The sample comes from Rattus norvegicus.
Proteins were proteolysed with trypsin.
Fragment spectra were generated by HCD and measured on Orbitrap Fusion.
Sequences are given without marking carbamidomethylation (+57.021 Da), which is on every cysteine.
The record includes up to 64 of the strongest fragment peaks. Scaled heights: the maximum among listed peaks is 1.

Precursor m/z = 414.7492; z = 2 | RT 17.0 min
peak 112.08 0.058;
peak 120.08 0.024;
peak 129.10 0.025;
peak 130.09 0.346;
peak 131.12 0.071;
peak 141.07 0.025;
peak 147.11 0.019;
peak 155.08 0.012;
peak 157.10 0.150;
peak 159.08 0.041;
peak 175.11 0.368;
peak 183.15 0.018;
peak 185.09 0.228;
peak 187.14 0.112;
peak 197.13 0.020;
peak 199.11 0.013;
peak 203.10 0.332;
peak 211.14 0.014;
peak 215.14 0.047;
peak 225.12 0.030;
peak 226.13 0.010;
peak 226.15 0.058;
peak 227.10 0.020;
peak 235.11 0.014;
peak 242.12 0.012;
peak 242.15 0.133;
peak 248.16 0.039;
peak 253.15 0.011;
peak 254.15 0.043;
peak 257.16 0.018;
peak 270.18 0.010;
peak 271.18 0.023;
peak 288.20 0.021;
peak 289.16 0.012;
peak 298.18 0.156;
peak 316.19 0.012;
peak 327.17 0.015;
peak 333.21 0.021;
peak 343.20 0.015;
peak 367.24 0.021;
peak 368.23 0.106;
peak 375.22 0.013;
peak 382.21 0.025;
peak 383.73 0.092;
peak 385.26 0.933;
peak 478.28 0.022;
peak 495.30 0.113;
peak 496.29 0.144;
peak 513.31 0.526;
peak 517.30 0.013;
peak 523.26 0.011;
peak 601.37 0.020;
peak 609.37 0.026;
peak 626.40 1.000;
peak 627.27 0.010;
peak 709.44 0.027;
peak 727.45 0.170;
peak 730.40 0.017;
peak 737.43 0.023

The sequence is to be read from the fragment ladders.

Precursor m/z = 414.7492, charge = 2+, neutral mass = 827.484 Da.

y series, C-terminal residue first, counted from water plus a proton (19.018):
y2 288.20: +269.18 = perhaps L/I + R (order unknown)
y3 385.26: +97.06 = P
y4 513.31: +128.05 = Q
y5 626.40: +113.09 = L/I
y6 727.45: +101.05 = T
Last y -> MH+ (whole peptide): 101.04 = T

b series, N-terminal end first, starting from the mass of a proton (1.007):
b2 203.10: +202.09 = perhaps A + M, or T + T (order unknown)
b3 316.19: +113.09 = L/I

From these steps alone: TTLQP<gap 269.18>. I and L are not distinguished.

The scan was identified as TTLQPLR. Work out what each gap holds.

269.18 Da is LR, whose residues add up to 269.185.
Calculated mass 827.487 Da; observed 827.484 Da.

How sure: 99%
Fragment assignments:
  175.11 a2
  183.15 int PL-CO
  185.09 b2-H2O
  187.14 int TL-CO
  197.13 int TL-H2O
  203.10 b2
  211.14 int PL
  215.14 int TL
  242.15 int LQ
  257.16 y4++
  271.18 y2-NH3
  288.20 y2
  298.18 b3-H2O
  316.19 b3
  343.20 int TLQ
  367.24 y3-H2O
  368.23 y3-NH3
  385.26 y3
  495.30 y4-H2O
  496.29 y4-NH3
  513.31 y4
  609.37 y5-NH3
  626.40 y5
  709.44 y6-H2O
  727.45 y6